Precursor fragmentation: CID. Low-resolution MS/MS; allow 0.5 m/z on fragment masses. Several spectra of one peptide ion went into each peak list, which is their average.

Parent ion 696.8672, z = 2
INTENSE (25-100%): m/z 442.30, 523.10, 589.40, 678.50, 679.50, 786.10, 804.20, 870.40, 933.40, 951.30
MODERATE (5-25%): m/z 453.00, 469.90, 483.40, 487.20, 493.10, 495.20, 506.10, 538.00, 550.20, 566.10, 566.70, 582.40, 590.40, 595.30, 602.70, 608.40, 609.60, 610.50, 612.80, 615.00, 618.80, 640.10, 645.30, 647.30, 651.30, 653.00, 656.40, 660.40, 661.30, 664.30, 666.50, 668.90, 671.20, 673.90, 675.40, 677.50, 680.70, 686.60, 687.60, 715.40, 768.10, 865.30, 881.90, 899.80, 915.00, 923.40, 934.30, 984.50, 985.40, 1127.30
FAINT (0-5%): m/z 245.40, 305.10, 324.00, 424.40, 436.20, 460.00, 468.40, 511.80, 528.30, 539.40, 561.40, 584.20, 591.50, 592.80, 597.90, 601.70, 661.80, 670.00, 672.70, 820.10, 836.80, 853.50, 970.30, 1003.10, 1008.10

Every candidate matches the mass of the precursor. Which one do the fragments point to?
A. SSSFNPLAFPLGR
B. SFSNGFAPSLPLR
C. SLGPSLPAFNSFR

A
How many b and y ions does each candidate match? 13 for A, 5 for B and 7 for C.

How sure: 99%
Peak annotations:
442.30: y4
589.40: y5 +F
660.40: y6 +A
870.40: y8 +PL
984.50: y9 +N
493.10: y9^2
523.10: b5
804.20: b8 +PLA
951.30: b9 +F
853.50: y8-NH3
506.10: b5-NH3
715.40: b7-H2O
933.40: b9-H2O
495.20: a5
590.40: y5 isotope
661.30: y6 isotope
985.40: y9 isotope